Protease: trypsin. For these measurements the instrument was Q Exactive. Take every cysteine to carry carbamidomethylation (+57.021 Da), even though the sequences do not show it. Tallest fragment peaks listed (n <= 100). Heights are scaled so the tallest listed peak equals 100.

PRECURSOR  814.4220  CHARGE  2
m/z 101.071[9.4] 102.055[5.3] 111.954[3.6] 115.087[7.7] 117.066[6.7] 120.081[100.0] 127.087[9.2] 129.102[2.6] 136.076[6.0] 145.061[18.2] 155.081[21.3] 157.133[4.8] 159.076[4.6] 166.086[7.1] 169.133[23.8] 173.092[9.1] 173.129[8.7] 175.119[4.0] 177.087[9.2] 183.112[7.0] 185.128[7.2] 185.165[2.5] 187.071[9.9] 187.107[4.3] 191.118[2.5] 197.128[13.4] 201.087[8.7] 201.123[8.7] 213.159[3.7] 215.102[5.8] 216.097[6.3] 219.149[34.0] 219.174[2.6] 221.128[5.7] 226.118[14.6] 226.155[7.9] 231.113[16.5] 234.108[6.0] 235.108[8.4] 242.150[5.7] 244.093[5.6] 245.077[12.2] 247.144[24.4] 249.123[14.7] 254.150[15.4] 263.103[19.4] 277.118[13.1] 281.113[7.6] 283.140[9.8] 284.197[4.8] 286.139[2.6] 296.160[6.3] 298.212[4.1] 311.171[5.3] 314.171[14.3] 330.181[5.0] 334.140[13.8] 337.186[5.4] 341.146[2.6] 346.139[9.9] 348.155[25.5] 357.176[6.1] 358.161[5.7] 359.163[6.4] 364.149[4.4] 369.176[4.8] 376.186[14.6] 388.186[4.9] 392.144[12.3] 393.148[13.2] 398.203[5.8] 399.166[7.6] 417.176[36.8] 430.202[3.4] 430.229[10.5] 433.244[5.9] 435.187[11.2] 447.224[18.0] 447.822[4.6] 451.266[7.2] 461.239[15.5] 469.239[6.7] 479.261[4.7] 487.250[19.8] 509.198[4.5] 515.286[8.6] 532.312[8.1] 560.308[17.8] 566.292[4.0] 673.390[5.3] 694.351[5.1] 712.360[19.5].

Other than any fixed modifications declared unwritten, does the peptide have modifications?
None to report.

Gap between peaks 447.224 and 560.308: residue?
The observed gap, 113.084, agrees with the residue mass of leucine or isoleucine (L/I), 113.084.

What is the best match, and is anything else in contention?
VFEALIQDPQGPVGSA
Probability: 99%
Close rivals: nothing close

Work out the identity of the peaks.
{"101.071": "imm Q", "102.055": "imm E", "120.081": "imm F", "159.076": "y_2-H2O", "177.087": "y_2", "216.097": "y_3-H2O", "219.149": "a_2", "234.108": "y_3", "247.144": "b_2", "254.150": "internal GPV", "283.140": "internal PQG", "296.160": "internal EAL-H2O", "298.212": "internal ALI", "311.171": "internal GPVG", "314.171": "internal EAL", "341.146": "internal QDP", "348.155": "internal FEA", "357.176": "internal IQD", "376.186": "b_3", "430.229": "y_5", "447.224": "b_4", "461.239": "internal FEAL", "469.239": "y_6-H2O", "479.261": "internal PQGPV", "487.250": "y_6", "532.312": "a_5", "560.308": "b_5", "673.390": "b_6", "694.351": "y_8-H2O", "712.360": "y_8"}